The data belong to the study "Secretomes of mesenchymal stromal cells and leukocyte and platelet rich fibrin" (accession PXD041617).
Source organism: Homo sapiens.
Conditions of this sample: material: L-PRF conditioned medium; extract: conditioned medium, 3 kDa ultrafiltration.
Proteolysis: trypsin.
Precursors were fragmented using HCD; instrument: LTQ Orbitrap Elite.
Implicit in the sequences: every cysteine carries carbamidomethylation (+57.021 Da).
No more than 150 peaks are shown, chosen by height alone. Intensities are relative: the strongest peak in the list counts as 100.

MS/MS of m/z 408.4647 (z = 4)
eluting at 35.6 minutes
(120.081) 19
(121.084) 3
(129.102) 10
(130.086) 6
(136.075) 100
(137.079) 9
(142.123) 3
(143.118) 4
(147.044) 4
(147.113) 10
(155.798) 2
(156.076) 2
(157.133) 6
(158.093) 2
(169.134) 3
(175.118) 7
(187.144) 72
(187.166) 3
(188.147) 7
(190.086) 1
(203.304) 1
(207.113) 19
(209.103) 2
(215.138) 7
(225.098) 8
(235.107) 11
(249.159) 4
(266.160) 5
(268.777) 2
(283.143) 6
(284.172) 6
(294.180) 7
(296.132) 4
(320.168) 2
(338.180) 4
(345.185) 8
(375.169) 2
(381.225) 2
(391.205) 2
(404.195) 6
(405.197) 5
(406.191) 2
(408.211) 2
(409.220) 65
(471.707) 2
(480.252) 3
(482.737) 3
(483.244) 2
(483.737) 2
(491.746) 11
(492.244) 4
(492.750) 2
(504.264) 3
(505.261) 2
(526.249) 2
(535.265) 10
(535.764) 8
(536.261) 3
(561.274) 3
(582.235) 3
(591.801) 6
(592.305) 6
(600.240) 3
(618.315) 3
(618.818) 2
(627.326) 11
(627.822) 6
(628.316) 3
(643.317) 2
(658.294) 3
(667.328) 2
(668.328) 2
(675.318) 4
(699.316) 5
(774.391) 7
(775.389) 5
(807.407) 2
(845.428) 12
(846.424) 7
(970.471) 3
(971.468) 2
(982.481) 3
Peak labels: 147.113: y1 +K; 284.172: y2 +H; 561.274: y4 +NY; 675.318: y5 +N; 774.391: y6 +V; 845.428: y7 +A; 982.481: y8 +H; 491.746: y8++; 535.265: y9++ +S; 591.801: y10++ +L; 627.326: y11++ +A; 215.138: b2 +TL; 129.102: y1-H2O; 130.086: y1-NH3; 266.160: y2-H2O; 658.294: y5-NH3; 526.249: y9-H2O++; 618.315: y11-H2O++; 187.144: a2; 207.113: int. YA-CO; 209.103: int. HA; 225.098: int. SH; 235.107: int. YA; 338.180: int. LSH; 409.220: int. ALSH; 136.075: immonium Y; 137.079: immonium Y 13C; 188.147: a2 13C; 492.244: y8++ 13C; 492.750: y8++ 13C2; 535.764: y9++ 13C; 536.261: y9++ 13C2; 592.305: y10++ 13C; 618.818: y11-H2O++ 13C; 627.822: y11++ 13C; 775.389: y6 13C; 846.424: y7 13C
Interpretation: TLYALSHAVNNYHK
Conf.: 99%
PTMs: none; Elemental formula: C74H111N21O21; Calculated monoisotopic mass: 1629.8263 Da; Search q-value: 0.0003; From protein: Apolipoprotein B-100 (APOB, P04114); Organism: Homo sapiens; Measured neutral mass: 1629.830 Da; Termini: one end was not made by the enzyme